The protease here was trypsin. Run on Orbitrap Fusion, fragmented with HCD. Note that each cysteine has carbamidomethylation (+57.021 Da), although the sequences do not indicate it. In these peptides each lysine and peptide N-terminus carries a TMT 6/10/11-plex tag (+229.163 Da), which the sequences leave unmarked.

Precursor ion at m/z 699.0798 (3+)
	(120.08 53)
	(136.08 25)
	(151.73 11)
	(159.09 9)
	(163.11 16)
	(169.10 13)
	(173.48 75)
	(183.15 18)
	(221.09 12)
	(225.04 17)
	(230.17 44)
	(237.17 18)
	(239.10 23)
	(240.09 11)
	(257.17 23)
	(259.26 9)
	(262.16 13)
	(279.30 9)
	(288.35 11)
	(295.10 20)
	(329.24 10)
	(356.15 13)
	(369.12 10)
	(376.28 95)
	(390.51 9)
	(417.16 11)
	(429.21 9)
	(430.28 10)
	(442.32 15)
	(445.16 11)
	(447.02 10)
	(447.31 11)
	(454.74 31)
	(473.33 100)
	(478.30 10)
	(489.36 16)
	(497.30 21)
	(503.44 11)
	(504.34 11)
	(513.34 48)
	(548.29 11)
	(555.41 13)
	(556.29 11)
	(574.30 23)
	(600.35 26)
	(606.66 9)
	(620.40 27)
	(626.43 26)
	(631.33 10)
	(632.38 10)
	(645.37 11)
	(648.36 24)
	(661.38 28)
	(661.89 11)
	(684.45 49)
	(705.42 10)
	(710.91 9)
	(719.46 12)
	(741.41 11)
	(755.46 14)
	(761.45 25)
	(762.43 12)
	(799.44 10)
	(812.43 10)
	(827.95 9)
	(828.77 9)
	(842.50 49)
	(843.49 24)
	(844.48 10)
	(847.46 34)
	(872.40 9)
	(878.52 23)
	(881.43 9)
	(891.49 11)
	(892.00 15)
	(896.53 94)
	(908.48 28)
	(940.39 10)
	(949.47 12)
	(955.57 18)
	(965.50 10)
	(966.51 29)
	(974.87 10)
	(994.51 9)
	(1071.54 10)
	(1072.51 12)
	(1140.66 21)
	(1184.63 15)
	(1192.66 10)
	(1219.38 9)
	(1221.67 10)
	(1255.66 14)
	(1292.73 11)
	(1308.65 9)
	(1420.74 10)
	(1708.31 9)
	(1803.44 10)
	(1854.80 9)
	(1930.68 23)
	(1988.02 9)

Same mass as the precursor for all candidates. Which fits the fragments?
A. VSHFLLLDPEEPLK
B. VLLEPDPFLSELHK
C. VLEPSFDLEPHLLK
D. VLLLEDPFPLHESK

The answer is VLLEPDPFLSELHK, option B. Matched b and y ions per candidate: 4 for A, 14 for B, 5 for C and 5 for D.

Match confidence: very high, 99%
Ions assigned:
imm F: 120.08
whole tag: 230.17
y2++: 257.17
b1: 329.24
y1: 376.28
b2: 442.32
y2: 513.34
b3: 555.41
y8++: 600.35
y3: 626.43
b4: 684.45
y4: 755.46
y5: 842.50
b6-H2O: 878.52
b6: 896.53
y6: 955.57
b8: 1140.66